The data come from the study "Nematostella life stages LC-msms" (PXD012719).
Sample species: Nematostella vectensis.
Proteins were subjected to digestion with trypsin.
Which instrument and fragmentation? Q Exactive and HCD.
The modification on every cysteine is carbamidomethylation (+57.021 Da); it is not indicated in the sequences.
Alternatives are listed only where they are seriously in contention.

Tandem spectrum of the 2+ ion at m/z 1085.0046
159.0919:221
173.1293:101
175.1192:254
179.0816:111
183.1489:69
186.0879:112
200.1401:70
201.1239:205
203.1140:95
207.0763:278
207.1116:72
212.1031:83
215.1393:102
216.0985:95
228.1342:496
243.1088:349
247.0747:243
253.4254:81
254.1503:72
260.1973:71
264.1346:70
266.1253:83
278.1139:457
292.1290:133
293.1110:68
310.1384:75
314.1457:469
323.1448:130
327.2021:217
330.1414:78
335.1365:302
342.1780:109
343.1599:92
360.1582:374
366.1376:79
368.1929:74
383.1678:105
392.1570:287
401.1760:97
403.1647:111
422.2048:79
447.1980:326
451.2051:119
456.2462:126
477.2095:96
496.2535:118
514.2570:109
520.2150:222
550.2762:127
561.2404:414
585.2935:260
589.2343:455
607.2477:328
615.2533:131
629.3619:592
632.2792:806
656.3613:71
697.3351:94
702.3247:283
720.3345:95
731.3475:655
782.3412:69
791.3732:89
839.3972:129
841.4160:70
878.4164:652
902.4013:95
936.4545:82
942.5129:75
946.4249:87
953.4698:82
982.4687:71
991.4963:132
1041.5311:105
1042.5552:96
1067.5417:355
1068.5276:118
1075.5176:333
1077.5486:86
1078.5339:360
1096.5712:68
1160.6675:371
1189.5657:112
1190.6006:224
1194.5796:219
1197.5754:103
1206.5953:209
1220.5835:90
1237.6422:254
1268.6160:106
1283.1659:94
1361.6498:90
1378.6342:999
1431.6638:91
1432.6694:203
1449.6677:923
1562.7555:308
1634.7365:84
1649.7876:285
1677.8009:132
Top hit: [Carbamyl]-YAGGQSLAGDQSLFVANHQY
How sure: 85%
Lower-ranked matches: another sequence or form (prob. 15%)
Calculated mass: 2167.9923 Da | Precursor mass error: +1.1 ppm | Matched intensity: 57% | Backbone bonds with an ion: 17 of 19 | Neutral mass: 2167.995 Da | Order not shown by the fragments: G9-D10, Q19-Y20
Interpreted peaks: 173.1293 internal SL-CO; 179.0816 a(1); 186.0879 internal GQ; 201.1239 internal SL; 207.0763 b(1); 216.0985 internal QS; 243.1088 internal GGQ; 266.1253 internal HQ; 278.1139 b(2); 292.1290 y(2)-H2O; 293.1110 y(2)-NH3; 310.1384 y(2); 314.1457 internal AGGQ; 323.1448 internal ANH; 330.1414 internal GGQS; 335.1365 b(3); 392.1570 b(4); 447.1980 y(3); 451.2051 internal ANHQ; 520.2150 b(5); 561.2404 y(4); 589.2343 b(6)-H2O; 607.2477 b(6); 615.2533 y(5)-NH3; 632.2792 y(5); 702.3247 b(7)-H2O; 720.3345 b(7); 731.3475 y(6); 791.3732 b(8); 878.4164 y(7); 991.4963 y(8); 1078.5339 y(9); 1189.5657 y(10)-NH3; 1206.5953 y(10); 1378.6342 y(12); 1431.6638 y(13)-H2O; 1432.6694 y(13)-NH3; 1449.6677 y(13); 1562.7555 y(14); 1649.7876 y(15)